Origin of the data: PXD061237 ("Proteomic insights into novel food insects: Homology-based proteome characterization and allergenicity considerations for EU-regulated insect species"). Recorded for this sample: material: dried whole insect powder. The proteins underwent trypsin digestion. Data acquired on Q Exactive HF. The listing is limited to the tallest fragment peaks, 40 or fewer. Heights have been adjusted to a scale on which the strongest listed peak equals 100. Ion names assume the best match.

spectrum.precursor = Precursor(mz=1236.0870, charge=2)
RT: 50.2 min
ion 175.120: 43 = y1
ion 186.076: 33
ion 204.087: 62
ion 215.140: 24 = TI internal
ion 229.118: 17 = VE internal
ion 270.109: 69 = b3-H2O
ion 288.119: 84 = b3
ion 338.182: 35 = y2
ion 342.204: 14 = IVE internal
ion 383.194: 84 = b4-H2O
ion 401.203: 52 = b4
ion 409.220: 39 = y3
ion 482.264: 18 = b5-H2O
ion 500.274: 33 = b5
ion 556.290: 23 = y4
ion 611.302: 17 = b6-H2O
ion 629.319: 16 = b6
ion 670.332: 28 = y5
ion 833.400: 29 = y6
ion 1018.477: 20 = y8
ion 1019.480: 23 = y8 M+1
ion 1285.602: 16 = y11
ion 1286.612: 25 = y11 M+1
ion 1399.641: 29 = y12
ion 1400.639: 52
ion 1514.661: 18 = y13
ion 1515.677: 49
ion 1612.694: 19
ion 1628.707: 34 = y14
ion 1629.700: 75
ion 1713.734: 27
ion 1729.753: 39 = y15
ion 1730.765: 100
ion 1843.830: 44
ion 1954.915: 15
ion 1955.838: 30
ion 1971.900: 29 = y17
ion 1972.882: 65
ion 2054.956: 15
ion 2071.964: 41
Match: DATIVELTNDND(-h2o)GLGQYNFAYR
ID confidence: probable
Elemental formula: C108H159N29O38; Precursor error: +7.8 ppm; Intensity explained: 58%; Neutral mass: 2470.159 Da